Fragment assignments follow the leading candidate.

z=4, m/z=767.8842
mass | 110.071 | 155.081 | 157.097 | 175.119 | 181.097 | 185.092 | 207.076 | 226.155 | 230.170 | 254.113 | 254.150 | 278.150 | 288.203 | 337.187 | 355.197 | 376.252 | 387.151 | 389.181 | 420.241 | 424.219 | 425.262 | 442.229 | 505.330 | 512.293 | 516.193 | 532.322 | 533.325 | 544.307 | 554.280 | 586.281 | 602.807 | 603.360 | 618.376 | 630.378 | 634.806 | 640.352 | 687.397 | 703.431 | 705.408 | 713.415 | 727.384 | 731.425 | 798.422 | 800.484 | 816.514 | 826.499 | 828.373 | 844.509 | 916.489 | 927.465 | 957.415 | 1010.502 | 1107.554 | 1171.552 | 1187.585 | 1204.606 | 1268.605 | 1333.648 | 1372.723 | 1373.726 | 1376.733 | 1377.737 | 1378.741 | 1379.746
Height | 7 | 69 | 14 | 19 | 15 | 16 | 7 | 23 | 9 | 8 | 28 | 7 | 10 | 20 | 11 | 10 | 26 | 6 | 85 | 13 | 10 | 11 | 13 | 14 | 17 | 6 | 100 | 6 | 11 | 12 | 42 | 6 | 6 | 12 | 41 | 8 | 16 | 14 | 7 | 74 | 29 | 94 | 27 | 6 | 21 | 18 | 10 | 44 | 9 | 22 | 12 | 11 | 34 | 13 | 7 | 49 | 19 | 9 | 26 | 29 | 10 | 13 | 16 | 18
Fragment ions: imm H 110.071 | internal-PG 155.081 | internal-GV 157.097 | y1 175.119 | internal-SP 185.092 | internal-PGV 254.150 | y2 288.203 | internal-PGVT 355.197 | internal-PSSD 387.151 | b1 420.241 | y3 425.262 | internal-PGVTS 442.229 | a2 505.330 | y4 512.293 | internal-PSSDE 516.193 | b2 533.325 | y10-CH4SO++ 554.280 | y10++ 586.281 | y11-CH4SO++ 602.807 | b3 630.378 | y11++ 634.806 | y5 640.352 | a4 703.431 | b4-H2O 713.415 | y6 727.384 | b4 731.425 | y7 798.422 | a5 816.514 | b5-H2O 826.499 | b5 844.509 | y8 927.465 | y9-CH4SO 1010.502 | y10-CH4SO 1107.554 | y10 1171.552 | y11-CH4SO 1204.606 | y11 1268.605 | y12-CH4SO 1333.648
Top hit: (tmtpro)-DLPTIPGVTSPSSDEPPM(ox)EASQSHLR
Match confidence: very high
Modifications: a TMTpro tag on the N-terminus and oxidation on M18 | Calculated mass: 3067.5093 Da | Share of listed intensity explained: 77% | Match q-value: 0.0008 | Protein match: Eukaryotic translation initiation factor 4E-binding protein 1 (EIF4EBP1, Q13541) | Species: Homo sapiens | Order not shown by the fragments: P6-E15, P17-M18

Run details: Origin (species): Homo sapiens. Sample details: strain: PC3; fraction: 7. The peptides result from digestion with trypsin. Note that the data were acquired on Q Exactive with HCD fragmentation.